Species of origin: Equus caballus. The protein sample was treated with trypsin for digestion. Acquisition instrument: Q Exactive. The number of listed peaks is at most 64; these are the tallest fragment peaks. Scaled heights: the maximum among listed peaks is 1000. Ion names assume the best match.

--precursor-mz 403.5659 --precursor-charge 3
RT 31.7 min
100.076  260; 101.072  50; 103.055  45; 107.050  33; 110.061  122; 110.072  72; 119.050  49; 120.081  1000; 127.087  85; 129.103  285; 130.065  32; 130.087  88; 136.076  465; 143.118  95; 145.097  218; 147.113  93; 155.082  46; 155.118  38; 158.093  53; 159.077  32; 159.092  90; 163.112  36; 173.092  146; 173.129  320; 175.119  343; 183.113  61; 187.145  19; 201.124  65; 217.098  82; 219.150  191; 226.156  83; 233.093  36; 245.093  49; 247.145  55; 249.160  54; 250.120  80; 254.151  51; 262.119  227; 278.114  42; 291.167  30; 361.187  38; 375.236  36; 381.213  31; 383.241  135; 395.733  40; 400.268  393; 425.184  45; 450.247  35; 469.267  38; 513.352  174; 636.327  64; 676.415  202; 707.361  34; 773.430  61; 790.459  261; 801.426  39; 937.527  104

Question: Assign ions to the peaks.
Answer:
y1+ +R: 175.119
y3+ +PK: 400.268
y4+ +L: 513.352
y5+ +Y: 676.415
y6+ +N: 790.459
y6++: 395.733
y7+ +F: 937.527
y7++: 469.267
b2+ +AT: 173.092
y1-NH3+: 158.093
y3-NH3+: 383.241
y6-NH3+: 773.430
b2-H2O+: 155.082
b3-H2O+: 254.151
a2+: 145.097
int(TV-CO): 173.129
int(TV-H2O): 183.113
int(TV): 201.124
int(VF-CO): 219.150
int(PK): 226.156
int(VF): 247.145
int(NY-CO): 250.120
int(FN): 262.119
int(NY): 278.114
int(VFN): 361.187
int(FNY): 425.184
F immonium: 120.081
Y immonium: 136.076

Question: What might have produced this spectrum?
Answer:
1. ATVFNYLPKR: secure, 99%

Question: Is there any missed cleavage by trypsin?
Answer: No cut occurred after K9, so the count is 1.

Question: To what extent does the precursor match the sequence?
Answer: The calculated m/z comes out at 403.5644, for an error of +3.7 ppm.

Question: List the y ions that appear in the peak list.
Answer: y1, y3, y4, y5, y6 and y7.

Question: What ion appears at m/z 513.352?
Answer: The annotation at m/z 513.352 is y4+, which stands for the last 4 residues (LPKR), charge 1+.